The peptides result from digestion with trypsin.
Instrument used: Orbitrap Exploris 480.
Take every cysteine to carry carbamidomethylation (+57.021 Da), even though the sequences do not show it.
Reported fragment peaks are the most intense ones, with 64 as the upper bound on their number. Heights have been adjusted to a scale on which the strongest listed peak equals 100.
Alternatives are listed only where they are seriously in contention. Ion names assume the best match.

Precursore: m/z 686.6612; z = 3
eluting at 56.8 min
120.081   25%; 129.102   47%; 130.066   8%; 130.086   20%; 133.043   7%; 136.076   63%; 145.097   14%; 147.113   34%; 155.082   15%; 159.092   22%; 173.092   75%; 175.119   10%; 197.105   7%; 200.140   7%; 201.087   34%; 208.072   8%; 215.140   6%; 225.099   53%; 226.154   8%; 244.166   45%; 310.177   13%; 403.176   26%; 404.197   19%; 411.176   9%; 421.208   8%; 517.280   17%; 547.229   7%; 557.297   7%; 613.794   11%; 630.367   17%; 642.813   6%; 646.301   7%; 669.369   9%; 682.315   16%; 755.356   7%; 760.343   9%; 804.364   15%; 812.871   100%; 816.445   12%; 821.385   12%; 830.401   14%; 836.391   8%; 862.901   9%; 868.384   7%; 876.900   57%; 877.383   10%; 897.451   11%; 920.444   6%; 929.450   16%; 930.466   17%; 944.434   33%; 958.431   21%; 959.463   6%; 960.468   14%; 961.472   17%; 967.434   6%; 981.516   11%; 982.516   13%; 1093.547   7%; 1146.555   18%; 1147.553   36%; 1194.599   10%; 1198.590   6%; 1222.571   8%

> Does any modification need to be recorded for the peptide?
Yes, record oxidation on M6.

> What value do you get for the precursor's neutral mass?
Take the m/z, subtract 1.00728, multiply what remains by 3, and you get 2056.962 Da.

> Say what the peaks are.
173.092	a2
136.076	imm. Y
129.102	y1-H2O
244.166	y2
201.087	b2
147.113	y1
159.092	imm. W
130.086	y1-NH3
404.197	y3
517.280	y4
630.367	y5
929.450	y15²⁺
816.445	y6
897.451	y15-CH4SO²⁺
1194.599	y9
226.154	y2-H2O
1093.547	y8
133.043	imm. C(cam)
920.444	y15-H2O²⁺

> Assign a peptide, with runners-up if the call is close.
AEGTEM[Oxidation]TKTYNWLLCPK (confidence 99%)

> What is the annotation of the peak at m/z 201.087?
Peak at m/z 201.087, assigned b2: the first 2 residues (AE), charge 1+.